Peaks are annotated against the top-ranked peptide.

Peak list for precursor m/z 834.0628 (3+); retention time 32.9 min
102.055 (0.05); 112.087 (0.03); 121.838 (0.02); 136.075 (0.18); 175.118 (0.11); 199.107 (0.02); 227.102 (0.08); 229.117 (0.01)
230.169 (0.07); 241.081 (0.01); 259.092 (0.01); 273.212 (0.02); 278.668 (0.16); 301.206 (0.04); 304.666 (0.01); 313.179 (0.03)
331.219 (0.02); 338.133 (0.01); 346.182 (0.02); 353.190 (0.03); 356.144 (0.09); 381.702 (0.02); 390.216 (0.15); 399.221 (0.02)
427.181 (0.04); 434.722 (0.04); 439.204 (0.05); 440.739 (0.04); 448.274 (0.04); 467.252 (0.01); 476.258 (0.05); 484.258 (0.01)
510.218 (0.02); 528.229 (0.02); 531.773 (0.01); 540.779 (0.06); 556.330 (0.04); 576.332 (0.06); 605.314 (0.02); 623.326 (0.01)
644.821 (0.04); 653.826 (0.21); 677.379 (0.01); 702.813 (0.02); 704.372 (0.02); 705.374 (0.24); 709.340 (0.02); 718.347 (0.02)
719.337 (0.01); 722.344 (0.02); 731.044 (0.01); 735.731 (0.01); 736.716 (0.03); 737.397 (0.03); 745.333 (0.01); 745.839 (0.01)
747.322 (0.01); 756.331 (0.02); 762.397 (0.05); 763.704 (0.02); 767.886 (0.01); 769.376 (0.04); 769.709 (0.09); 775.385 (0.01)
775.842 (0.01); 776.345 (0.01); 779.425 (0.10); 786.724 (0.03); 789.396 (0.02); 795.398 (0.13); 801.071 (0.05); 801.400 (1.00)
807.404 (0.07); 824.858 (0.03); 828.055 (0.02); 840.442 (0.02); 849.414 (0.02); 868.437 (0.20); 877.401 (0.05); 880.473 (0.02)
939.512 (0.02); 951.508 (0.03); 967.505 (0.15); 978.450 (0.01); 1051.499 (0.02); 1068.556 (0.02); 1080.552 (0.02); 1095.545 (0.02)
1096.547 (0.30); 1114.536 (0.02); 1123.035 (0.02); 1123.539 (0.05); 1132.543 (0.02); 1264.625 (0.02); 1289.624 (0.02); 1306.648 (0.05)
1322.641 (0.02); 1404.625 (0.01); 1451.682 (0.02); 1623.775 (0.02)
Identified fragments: 175.12 -> y1 +R | 331.22 -> y2 +R | 556.33 -> y4 +PQ | 278.67 -> y4++ | 877.40 -> y7 +PGS[Phospho] | 439.20 -> y7++ | 978.45 -> y8 +T | 1404.63 -> y12 | 702.81 -> y12++ | 301.21 -> b1 +[TMT6plex]-A | 448.27 -> b2 +F | 576.33 -> b3 +Q | 705.37 -> b4 +E | 868.44 -> b5 +Y | 967.51 -> b6 +V | 1096.55 -> b7 +E | 1322.64 -> b9 +PE | 1451.68 -> b10 +E | 1623.78 -> b12 +AT | 313.18 -> y5-H3PO4++ | 779.43 -> y7-H3PO4 | 390.22 -> y7-H3PO4++ | 880.47 -> y8-H3PO4 | 440.74 -> y8-H3PO4++ | 951.51 -> y9-H3PO4 | 476.26 -> y9-H3PO4++ | 1080.55 -> y10-H3PO4 | 540.78 -> y10-H3PO4++ | 1306.65 -> y12-H3PO4 | 653.83 -> y12-H3PO4++ | 718.35 -> y13-H3PO4++ | 767.89 -> y14-H3PO4++ | 849.41 -> y15-H3PO4++ | 1051.50 -> y18-H3PO4++ | 1114.54 -> b18-H3PO4++ | 273.21 -> a1 | 677.38 -> a4 | 840.44 -> a5 | 939.51 -> a6 | 1068.56 -> a7 | 801.40 -> precursor-H3PO4+++ | 828.06 -> precursor-H2O+++ | 199.11 -> TP internal | 227.10 -> EP internal | 229.12 -> VE internal | 241.08 -> EE-H2O internal | 259.09 -> EE internal | 338.13 -> EPE-H2O internal | 356.14 -> EPE internal | 427.18 -> PEEA internal | 528.23 -> PEEAT internal | 102.06 -> imm E | 112.09 -> imm R-NH3 | 136.08 -> imm Y | 230.17 -> whole tag
Potential peptides:
1. [TMT6plex]-AFQEYVEPEEATPGS[Phospho]PQRR: 99%
PTMs: a TMT 6/10/11-plex tag on the N-terminus and phosphorylation on S15
Formula: C103[13C]4H164N28[15N]O38P
Precursor error: +1.3 ppm
Intensity explained: 78%
Bond coverage: 14 of 18
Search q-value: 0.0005
Protein's organism: Danio rerio
Measured neutral mass: 2499.167 Da
Order taken from the database: P8-E9, P13-S15, P16-Q17

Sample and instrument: Sampled organism(s): Danio rerio. Recorded for this sample: material: liver; extract: IMAC phosphopeptide enrichment; tmt mix: wild type and elovl6 knockout livers. Peptides were generated by digestion with trypsin. The peptide ions were fragmented by HCD; the mass spectrometer was Q Exactive Plus.